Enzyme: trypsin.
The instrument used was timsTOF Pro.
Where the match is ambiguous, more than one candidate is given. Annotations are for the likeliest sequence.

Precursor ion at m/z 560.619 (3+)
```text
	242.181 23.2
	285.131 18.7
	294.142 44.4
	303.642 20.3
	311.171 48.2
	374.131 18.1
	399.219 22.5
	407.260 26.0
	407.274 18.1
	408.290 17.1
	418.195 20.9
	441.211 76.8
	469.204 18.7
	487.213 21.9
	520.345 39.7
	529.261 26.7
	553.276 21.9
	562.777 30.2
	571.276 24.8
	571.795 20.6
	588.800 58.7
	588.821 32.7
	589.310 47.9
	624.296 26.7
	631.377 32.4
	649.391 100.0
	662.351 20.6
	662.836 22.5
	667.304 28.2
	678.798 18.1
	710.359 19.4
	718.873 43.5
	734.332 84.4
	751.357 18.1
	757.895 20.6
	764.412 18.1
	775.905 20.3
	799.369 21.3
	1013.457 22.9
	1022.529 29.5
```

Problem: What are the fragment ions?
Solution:
y3 +FLK: 407.26
y4 +I: 520.35
y5 +E: 649.39
y6 +D: 764.41
y9 2+ +HQF: 588.80
y10 2+ +F: 662.35
y11 2+ +L: 718.87
y12 2+ +N: 775.91
y5-H2O: 631.38
y8-NH3: 1022.53
y11-NH3 2+: 710.36
b4-NH3: 487.21
b6-H2O: 751.36
b8-H2O: 1013.46

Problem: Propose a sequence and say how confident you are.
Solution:
#1 ENLFHQFDEIFLK, probability 99%

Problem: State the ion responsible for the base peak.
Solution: What appears at m/z 649.391 is y5, namely the last 5 residues (EIFLK), charge 1+.

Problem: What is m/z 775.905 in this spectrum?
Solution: The ion at m/z 775.905 is y12 2+, corresponding to the last 12 residues (NLFHQFDEIFLK), charge 2+.